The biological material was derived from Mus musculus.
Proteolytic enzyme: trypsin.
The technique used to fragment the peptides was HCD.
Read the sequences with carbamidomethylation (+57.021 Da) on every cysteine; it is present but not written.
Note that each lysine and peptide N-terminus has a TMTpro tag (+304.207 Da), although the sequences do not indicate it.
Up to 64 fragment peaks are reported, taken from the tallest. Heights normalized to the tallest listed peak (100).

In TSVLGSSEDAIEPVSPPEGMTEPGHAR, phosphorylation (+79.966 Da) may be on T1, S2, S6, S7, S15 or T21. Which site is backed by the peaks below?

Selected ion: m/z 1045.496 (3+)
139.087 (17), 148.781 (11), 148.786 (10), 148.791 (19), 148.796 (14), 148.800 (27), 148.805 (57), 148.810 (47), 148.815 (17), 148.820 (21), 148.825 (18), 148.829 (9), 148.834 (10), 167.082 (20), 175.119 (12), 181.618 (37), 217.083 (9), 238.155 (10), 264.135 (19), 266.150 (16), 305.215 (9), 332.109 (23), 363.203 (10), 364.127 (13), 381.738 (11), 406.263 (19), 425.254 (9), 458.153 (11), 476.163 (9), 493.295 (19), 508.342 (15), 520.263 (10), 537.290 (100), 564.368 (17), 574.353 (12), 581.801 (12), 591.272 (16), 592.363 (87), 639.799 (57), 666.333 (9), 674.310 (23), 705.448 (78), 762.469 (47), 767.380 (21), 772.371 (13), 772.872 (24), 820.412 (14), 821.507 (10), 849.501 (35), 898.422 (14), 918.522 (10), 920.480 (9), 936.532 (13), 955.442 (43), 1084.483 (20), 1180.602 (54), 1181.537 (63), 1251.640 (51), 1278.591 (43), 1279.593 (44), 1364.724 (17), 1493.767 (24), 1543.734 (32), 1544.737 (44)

S15 is the site: TSVLGSSEDAIEPVS(+79.97)PPEGMTEPGHAR. Take y12^2+ at 639.799, y9 at 955.442 and y11 at 1181.537: this evidence fits S15 and not T21. Evidence: b9 at 1180.602, b10 at 1251.640 and b12 at 1493.767. Fits S15. Does not fit S7. Supporting ion data: b6 at 849.501, b9 at 1180.602 and b10 at 1251.640. Fit: S15, not S6.

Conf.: almost certain, 99%
Identified fragments: 175.119 y1; 217.083 internal-SE; 305.215 whole tag; 332.109 internal-SED; 364.127 internal-PVS(+79.97); 406.263 b1; 493.295 b2; 520.263 y5-NH3; 537.290 y5; 564.368 a3; 574.353 b3-H2O; 591.272 y11^2+; 592.363 b3; 639.799 y12^2+; 666.333 y6; 674.310 y13-H3PO4^2+; 705.448 b4; 762.469 b5; 767.380 y7; 772.371 y15-H3PO4^2+; 772.872 y15-H3PO4^2+ iso1; 821.507 a6; 849.501 b6; 898.422 y8; 918.522 b7-H2O; 936.532 b7; 955.442 y9; 1084.483 y10; 1180.602 b9; 1181.537 y11; 1251.640 b10; 1278.591 y12; 1279.593 y12 iso1; 1364.724 b11; 1493.767 b12; 1543.734 y15-H3PO4; 1544.737 y15-H3PO4 iso1